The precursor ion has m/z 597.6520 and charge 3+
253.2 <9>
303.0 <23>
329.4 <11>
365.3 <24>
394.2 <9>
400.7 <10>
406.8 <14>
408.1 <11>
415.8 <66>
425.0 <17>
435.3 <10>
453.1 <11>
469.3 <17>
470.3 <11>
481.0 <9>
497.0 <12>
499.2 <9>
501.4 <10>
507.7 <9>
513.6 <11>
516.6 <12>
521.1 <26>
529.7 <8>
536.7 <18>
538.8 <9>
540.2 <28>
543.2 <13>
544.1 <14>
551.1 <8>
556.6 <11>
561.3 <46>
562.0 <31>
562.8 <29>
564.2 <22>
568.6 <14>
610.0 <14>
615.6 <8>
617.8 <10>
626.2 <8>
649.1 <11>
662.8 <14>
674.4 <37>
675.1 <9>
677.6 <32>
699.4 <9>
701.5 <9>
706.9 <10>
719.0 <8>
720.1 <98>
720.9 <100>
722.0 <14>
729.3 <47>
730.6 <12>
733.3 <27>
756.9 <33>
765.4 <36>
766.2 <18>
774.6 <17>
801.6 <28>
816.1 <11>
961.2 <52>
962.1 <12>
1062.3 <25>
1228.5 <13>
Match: [Carbamidomethyl]-GFKDLDLDTPSIEKR [60%]
Measured neutral mass: 1789.934 Da
Peak labels:
253.2 <9> (b4++)
303.0 <23> (y2)
329.4 <11> (?)
365.3 <24> (y6++)
394.2 <9> (?)
400.7 <10> (?)
406.8 <14> (?)
408.1 <11> (?)
415.8 <66> (y7++)
425.0 <17> (?)
435.3 <10> (?)
453.1 <11> (?)
469.3 <17> (?)
470.3 <11> (?)
481.0 <9> (b8++)
497.0 <12> (?)
499.2 <9> (?)
501.4 <10> (?)
507.7 <9> (?)
513.6 <11> (?)
516.6 <12> (?)
521.1 <26> (?)
529.7 <8> (y9++)
536.7 <18> (?)
538.8 <9> (?)
540.2 <28> (?)
543.2 <13> (?)
544.1 <14> (?)
551.1 <8> (?)
556.6 <11> (?)
561.3 <46> (?)
562.0 <31> (?)
562.8 <29> (?)
564.2 <22> (?)
568.6 <14> (?)
610.0 <14> (?)
615.6 <8> (?)
617.8 <10> (?)
626.2 <8> (?)
649.1 <11> (?)
662.8 <14> (?)
674.4 <37> (?)
675.1 <9> (?)
677.6 <32> (?)
699.4 <9> (?)
701.5 <9> (y12++)
706.9 <10> (?)
719.0 <8> (?)
720.1 <98> (?)
720.9 <100> (?)
722.0 <14> (?)
729.3 <47> (y6)
730.6 <12> (?)
733.3 <27> (b6)
756.9 <33> (?)
765.4 <36> (y13++)
766.2 <18> (?)
774.6 <17> (?)
801.6 <28> (?)
816.1 <11> (?)
961.2 <52> (b8)
962.1 <12> (b8 isotope)
1062.3 <25> (b9)
1228.5 <13> (?)

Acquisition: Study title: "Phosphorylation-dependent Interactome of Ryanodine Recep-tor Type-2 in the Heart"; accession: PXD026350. The sample was taken from Mus musculus. Recorded for this sample: material: heart ventricle lysate. Digested with trypsin. Fragment spectra were generated by CID and measured on LTQ Orbitrap Discovery. Fragment tolerance: 0.5 m/z.